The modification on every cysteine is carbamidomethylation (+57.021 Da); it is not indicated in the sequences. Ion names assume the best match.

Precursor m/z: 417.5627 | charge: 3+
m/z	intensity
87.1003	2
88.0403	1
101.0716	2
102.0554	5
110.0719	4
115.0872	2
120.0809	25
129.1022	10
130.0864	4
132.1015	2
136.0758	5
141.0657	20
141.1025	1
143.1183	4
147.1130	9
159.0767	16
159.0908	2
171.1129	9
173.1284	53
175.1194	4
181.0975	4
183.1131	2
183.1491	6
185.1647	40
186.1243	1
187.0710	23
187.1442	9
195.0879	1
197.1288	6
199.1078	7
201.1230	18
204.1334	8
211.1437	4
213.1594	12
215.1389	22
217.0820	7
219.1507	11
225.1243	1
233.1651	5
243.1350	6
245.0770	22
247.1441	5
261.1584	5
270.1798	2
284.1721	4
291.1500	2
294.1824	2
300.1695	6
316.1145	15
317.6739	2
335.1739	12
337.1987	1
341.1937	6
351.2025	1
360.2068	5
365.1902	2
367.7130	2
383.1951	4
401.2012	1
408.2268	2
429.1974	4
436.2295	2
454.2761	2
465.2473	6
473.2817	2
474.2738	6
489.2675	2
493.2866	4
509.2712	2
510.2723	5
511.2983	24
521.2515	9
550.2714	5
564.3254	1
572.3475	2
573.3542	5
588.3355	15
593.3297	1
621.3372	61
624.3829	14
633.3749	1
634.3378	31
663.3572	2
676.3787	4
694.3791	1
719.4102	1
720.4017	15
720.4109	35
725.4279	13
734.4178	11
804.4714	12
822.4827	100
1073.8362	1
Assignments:
y1 147.1130
y2 284.1721
y3 341.1937
y4 454.2761
y5 511.2983
y6 624.3829
y7 725.4279
y8 822.4827
b2 187.0710
b3 316.1145
b4 429.1974
y1-H2O 129.1022
y1-NH3 130.0864
y8-H2O 804.4714
a2 159.0767
a4 401.2012
int. GLGH 365.1902
immonium D 88.0403
immonium E 102.0554
immonium H 110.0719
First choice: ADEIPTLGLGHK (confidence 0.99)
Theoretical neutral mass: 1249.6667 Da | Mass error: -0.3 ppm | Share of listed intensity explained: 31% | Bond coverage: 10 of 11 | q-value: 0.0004 | Measured neutral mass: 1249.666 Da | Residues whose order the peaks leave open: A1-D2

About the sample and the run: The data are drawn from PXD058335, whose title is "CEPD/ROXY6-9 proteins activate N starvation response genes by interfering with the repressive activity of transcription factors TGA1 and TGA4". Derived from Arabidopsis thaliana. Sample details: strain: Col-0; material: root; treatment: biotin 150 µM, 1 h; extract: streptavidin pull-down of biotinylated proteins. Cleavage enzyme: trypsin. The mass spectrometer was Q Exactive HF. The peak lists were processed by MaxQuant, which moves fragments of known charge to their 1+ m/z.